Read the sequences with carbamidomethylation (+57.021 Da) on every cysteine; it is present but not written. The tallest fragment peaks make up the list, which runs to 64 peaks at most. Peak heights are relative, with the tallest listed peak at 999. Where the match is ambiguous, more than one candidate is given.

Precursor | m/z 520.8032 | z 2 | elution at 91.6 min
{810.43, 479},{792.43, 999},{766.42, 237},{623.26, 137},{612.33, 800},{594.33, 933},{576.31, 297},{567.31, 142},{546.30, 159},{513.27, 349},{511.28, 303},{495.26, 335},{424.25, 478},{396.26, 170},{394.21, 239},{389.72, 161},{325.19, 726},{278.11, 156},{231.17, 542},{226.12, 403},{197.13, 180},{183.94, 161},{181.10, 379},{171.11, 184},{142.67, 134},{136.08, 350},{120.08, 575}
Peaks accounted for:
b2: 197.13
PQ internal: 226.12
y2: 231.17
b3: 325.19
b4: 424.25
b5: 511.28
PQVST internal: 513.27
b6-H2O: 594.33
b6: 612.33
b8-H2O: 792.43
b8: 810.43
ID: VPQVSTPTLV
Probability: 90%
Also possible: PVQVSTPTLV (prob. 5%)
Modifications: none | Calculated mass: 1039.5914 Da | Intensity explained: 62% | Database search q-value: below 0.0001 | Specificity: one end was not made by the enzyme | Residues whose order the peaks leave open: V1-P2, P7-T8, L9-V10

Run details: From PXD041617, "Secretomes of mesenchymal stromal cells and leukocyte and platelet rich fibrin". Organism(s): Homo sapiens. Experimental condition: material: L-PRF conditioned medium; extract: conditioned medium, 3 kDa ultrafiltration. Digestion was done with trypsin. Which instrument and fragmentation? LTQ Orbitrap Elite and HCD.